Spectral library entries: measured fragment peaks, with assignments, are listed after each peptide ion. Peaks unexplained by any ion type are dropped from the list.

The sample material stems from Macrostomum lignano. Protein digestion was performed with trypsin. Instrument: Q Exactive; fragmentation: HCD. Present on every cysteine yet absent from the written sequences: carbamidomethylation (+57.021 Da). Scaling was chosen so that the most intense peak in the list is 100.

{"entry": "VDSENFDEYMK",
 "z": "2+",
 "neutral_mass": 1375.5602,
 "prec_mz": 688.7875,
 "msms": {"102.056": [8, "imm E"], "104.053": [5, "imm M"], "120.081": [21, "imm F"], "129.103": [44, "y1-H2O"], "130.086": [36, "y1-NH3"], "136.076": [18, "imm Y"], "147.113": [59, "y1"], "175.072": [8, "DS-CO internal"], "185.056": [6, "DS-H2O internal"], "187.108": [76, "a2"], "189.087": [24, "SE-CO internal"], "199.072": [17, "SE-H2O internal"], "203.067": [16, "DS internal"], "215.103": [100, "b2"], "217.083": [30, "SE internal"], "234.124": [8, "NF-CO internal"], "244.093": [5, "EN internal"], "245.077": [19, "DE internal"], "260.142": [6, "y2-H2O"], "262.118": [15, "NF internal"], "263.103": [8, "FD internal"], "265.119": [5, "EY-CO internal"], "278.154": [52, "y2"], "284.124": [17, "b3-H2O"], "293.113": [7, "EY internal"], "302.134": [21, "b3"], "331.125": [13, "SEN internal"], "377.145": [11, "NFD internal"], "392.144": [14, "FDE internal"], "408.139": [16, "DEY internal"], "413.165": [7, "b4-H2O"], "441.217": [45, "y3"], "446.152": [7, "DSEN internal"], "478.196": [6, "SENF internal"], "506.187": [14, "ENFD internal"], "527.213": [5, "b5-H2O"], "552.248": [12, "y4-H2O"], "570.261": [28, "y4"], "685.286": [31, "y5"], "832.356": [22, "y6"], "929.368": [5, "y7-NH3"], "946.399": [27, "y7"], "1075.434": [6, "y8"], "1162.476": [12, "y9"]}}
Estimated confidence: high

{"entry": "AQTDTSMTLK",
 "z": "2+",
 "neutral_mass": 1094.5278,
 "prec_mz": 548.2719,
 "msms": {"101.071": [19, "imm Q"], "104.053": [9, "imm M"], "129.102": [100, "y1-H2O"], "130.086": [21, "y1-NH3"], "147.113": [48, "y1"], "183.077": [64, "b2-NH3"], "200.103": [59, "b2"], "260.197": [18, "y2"], "361.244": [21, "y3"], "492.285": [8, "y4"], "503.748": [8, "y9-H2O++"], "579.317": [16, "y5"], "680.362": [16, "y6"], "795.389": [15, "y7"], "896.440": [45, "y8"]}}
Estimated confidence: high